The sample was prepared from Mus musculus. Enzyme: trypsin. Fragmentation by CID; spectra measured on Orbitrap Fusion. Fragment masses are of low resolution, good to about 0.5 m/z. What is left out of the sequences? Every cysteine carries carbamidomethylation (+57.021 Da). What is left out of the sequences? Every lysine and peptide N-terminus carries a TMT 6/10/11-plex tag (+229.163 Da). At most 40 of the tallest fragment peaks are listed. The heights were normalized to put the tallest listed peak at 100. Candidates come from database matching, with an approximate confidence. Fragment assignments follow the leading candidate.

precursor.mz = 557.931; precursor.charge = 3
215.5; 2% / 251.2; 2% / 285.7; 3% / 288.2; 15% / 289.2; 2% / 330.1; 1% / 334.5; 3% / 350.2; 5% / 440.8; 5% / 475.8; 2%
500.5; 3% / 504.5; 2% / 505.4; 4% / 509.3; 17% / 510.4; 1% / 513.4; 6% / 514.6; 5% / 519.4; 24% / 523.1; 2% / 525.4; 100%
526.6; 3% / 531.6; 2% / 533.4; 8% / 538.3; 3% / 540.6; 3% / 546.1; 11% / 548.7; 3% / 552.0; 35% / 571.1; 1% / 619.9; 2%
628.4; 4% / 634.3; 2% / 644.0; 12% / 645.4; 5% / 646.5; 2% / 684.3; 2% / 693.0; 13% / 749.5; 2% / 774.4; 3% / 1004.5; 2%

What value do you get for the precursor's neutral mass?
1670.771 Da, which is the difference m/z − 1.00728 multiplied by 3.

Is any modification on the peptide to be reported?
Affirmative: phosphorylation on S3.

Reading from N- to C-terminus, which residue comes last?
It is arginine (R).

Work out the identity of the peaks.
y2 +LR: 288.2
y4 +EE: 546.1
y5 +V: 645.4
y6 +E: 774.4
y8 +ET: 1004.5
b9^2: 693.0
b3-98^2: 285.7
b4-98^2: 350.2
b5-18^2: 440.8
b6-18^2: 505.4
y10^2 or b9-98^2: 644.0
precursor-98^3: 525.4
precursor-18^3: 552.0
y5+i: 646.5

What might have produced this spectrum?
RDS[Phospho]ETEVEELR
ID confidence: high, 99%
Other contenders: none

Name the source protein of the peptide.
Oxidation resistance protein 1 (Oxr1, Q4KMM3), residues 486 to 496.